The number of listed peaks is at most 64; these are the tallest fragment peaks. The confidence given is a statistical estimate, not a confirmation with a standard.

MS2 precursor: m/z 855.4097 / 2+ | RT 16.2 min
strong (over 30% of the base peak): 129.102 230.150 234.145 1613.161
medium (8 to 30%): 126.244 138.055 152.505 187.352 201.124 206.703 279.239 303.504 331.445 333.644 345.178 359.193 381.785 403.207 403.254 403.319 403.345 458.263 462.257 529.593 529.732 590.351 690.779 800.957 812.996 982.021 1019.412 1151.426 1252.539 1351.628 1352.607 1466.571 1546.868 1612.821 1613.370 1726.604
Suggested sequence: TKEVSDDESEKVESK (0.90)
Calculated monoisotopic mass: 1708.8003 Da | Error: +2.7 ppm | Bond coverage: 6 of 14 | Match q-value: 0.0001 | Protein: Putative heat shock protein (A0A3Q0KHG3) | Position in protein: 221-235 | Species: Schistosoma mansoni | Residues whose order the peaks leave open: T1-K2, S5-E10, V12-E13, S14-K15
Labelled peaks:
  129.102 y1-H2O
  230.150 b2
  234.145 y2
  345.178 y3-H2O
  359.193 b3
  458.263 b4
  462.257 y4
  590.351 y5
  1351.628 y12

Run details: The sample was obtained from Schistosoma mansoni. Proteolysis: trypsin.